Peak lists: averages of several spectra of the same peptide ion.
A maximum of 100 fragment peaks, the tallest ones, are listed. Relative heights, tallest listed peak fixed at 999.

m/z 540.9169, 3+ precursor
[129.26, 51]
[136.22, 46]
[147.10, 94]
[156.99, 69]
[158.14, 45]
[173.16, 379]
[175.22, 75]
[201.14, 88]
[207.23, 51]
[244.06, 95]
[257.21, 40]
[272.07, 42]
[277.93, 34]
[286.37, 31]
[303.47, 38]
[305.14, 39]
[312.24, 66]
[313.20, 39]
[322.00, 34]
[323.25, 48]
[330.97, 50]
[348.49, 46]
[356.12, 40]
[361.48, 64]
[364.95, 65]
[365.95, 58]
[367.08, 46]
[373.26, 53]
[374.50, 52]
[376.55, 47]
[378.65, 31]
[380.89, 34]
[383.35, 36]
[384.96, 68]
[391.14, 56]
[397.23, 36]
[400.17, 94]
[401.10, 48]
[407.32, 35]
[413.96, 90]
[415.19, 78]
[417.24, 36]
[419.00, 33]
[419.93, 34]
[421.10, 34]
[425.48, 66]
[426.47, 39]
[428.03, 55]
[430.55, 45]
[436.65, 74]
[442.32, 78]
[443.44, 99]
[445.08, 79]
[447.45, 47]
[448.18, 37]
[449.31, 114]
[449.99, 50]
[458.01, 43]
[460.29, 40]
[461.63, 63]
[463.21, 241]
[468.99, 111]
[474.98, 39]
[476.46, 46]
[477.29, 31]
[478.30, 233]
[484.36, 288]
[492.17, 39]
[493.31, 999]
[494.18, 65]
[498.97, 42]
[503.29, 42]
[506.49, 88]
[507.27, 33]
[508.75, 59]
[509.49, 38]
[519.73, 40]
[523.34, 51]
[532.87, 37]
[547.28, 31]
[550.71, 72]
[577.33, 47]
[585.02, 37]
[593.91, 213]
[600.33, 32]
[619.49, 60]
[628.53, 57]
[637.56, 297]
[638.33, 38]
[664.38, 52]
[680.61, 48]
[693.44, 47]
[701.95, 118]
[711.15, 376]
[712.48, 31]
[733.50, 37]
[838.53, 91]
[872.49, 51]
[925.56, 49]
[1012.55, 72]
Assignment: SLFSSSSSSSSQHHR
Assignment confidence: 99%
Mods: none; Chemical formula: C65H101N23O26; Stretches of unproven order: S1-L2
Assignments:
| m/z | ion |
|---|---|
| 175.22 | y1 +R |
| 312.24 | y2 +H |
| 449.31 | y3 +H |
| 577.33 | y4 +Q |
| 664.38 | y5 +S |
| 838.53 | y7 +SS |
| 925.56 | y8 +S |
| 463.21 | y8++ |
| 1012.55 | y9 +S |
| 593.91 | y11++ +SS |
| 637.56 | y12++ +S |
| 711.15 | y13++ +F |
| 201.14 | b2 +SL |
| 701.95 | y13-H2O++ |
| 417.24 | b4-H2O |
| 173.16 | a2 |

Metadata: Source species: Zea mays. Spectra were acquired by HCD fragmentation. Low-resolution MS/MS; allow 0.5 m/z on fragment masses.